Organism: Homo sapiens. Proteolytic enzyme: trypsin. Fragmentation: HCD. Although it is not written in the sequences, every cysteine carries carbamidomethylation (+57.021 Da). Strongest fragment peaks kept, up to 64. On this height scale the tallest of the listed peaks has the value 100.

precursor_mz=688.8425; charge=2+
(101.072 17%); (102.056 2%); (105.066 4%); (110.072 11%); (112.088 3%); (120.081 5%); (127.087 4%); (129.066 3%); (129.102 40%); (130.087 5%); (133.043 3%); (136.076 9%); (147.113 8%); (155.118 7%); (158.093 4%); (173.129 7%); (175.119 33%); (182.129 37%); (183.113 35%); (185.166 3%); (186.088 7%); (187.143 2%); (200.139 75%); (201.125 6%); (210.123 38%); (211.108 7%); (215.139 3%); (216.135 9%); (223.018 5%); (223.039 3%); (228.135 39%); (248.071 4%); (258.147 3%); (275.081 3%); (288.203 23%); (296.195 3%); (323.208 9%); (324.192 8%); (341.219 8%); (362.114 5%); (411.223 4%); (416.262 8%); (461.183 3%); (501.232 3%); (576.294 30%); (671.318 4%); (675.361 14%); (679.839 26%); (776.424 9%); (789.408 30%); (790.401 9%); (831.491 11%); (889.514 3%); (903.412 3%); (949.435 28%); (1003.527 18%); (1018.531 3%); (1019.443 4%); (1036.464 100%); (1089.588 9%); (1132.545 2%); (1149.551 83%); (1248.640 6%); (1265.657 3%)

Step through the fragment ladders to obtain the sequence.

Given a precursor m/z of 688.8425 and a charge of 2+, the neutral mass equals 1375.670 Da.

With water plus a proton (19.018) as the starting point, the y ladder from the C-terminus reads:
y1 175.119: +156.101 = R
y2 288.203: +113.084 = L/I
y3 416.262: +128.059 = Q
y4 576.294: +160.032 = C(+57.02)
y5 675.361: +99.067 = V
y6 789.408: +114.047 = N
y7 949.435: +160.027 = C(+57.02)
y8 1036.464: +87.029 = S
y9 1149.551: +113.087 = L/I
Delta (MH+ - last y): 227.13 = possibly A + R, or L/I + N, or Q + V

The b-ion series, read from the N-terminus, with a start of 1.007 (one proton):
b2 228.135: +227.128 = possibly A + R, or L/I + N, or Q + V
b3 341.219: +113.084 = L/I

Result: [227.128 Da]LSCNVCQLR, incomplete where a mass is shown. I and L are not distinguished.

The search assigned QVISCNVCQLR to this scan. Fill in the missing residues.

QV accounts for the 227.128 gap (calc. 227.127).
The whole peptide comes to 1375.670 Da, against 1375.670 measured.

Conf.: high, 99%
Fragment annotation: 175.119 (y1), 288.203 (y2), 416.262 (y3), 576.294 (y4), 675.361 (y5), 789.408 (y6), 949.435 (y7), 1036.464 (y8), 1149.551 (y9), 228.135 (b2), 341.219 (b3), 158.093 (y1-NH3), 1019.443 (y8-NH3), 210.123 (b2-H2O), 211.108 (b2-NH3), 323.208 (b3-H2O), 324.192 (b3-NH3), 411.223 (b4-NH3), 101.072 (a1), 200.139 (a2), 679.839 (precursor-H2O^2), 173.129 (internal IS-CO), 183.113 (internal IS-H2O), 201.125 (internal IS), 248.071 (internal SC), 275.081 (internal CN), 362.114 (internal SCN), 461.183 (internal SCNV), 112.088 (immonium R-NH3), 133.043 (immonium C(cam))